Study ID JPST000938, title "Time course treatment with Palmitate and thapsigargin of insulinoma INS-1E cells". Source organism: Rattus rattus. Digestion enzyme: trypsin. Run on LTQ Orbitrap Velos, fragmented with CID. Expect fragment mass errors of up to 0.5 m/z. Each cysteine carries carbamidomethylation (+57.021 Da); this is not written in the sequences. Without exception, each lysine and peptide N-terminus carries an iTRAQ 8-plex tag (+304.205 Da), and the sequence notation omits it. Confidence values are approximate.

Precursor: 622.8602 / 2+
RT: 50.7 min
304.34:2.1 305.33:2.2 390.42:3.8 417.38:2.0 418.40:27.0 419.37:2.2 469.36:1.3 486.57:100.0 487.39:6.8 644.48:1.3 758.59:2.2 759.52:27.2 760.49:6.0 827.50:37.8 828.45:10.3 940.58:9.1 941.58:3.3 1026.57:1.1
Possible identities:
1. LPEDPITR | 0.90
Calculated mass: 1243.7079 Da
Backbone bonds with an ion: 3 of 7
Residues whose order the peaks leave open: P2-E3, P5-R8
Peaks accounted for:
m/z 390.42: a1
m/z 418.40: b1
m/z 419.37: b1 iso1
m/z 469.36: y4-NH3
m/z 486.57: y4
m/z 644.48: b3
m/z 759.52: b4
m/z 760.49: b4 iso1
m/z 827.50: y7
m/z 828.45: y7 iso1